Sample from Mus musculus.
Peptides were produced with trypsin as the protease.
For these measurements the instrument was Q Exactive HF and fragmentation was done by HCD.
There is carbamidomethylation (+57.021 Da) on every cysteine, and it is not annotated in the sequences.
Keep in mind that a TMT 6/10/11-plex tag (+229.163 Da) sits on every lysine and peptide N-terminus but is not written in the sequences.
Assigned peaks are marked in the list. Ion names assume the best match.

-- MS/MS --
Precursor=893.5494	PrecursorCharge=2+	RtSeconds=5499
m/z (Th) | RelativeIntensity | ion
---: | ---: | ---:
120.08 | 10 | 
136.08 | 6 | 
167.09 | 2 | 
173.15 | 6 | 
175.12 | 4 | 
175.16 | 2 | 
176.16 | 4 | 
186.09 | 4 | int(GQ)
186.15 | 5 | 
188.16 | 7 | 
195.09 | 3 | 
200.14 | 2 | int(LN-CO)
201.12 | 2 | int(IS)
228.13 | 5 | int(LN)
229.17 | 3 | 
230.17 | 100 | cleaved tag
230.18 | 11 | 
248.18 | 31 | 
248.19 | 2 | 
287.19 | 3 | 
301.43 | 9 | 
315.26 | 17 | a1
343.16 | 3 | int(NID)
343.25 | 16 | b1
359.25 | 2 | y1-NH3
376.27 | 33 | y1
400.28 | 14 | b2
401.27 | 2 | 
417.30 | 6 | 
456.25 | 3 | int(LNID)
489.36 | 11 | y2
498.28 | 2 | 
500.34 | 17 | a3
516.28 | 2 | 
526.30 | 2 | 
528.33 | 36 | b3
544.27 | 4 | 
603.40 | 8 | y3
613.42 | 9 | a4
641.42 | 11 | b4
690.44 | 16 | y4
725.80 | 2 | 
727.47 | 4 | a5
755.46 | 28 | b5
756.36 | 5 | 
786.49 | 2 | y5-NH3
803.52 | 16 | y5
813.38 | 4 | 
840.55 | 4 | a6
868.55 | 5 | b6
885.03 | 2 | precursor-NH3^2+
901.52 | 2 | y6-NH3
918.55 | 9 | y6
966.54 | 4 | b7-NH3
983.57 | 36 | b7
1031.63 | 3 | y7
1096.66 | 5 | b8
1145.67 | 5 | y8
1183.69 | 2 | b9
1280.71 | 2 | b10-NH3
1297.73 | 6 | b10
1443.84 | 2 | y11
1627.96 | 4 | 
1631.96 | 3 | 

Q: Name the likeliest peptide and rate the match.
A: LGQLNIDISNIK
Reliability: 99%

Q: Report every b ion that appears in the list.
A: b1, b2, b3, b4, b5, b6, b7, b8, b9 and b10.

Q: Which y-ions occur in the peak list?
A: y1, y2, y3, y4, y5, y6, y7, y8 and y11.

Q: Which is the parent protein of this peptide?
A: Glycerol kinase (Gk, Q64516), residues 75 to 86.

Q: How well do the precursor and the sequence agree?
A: By calculation the m/z is 893.5456, which means an error of +4.3 ppm.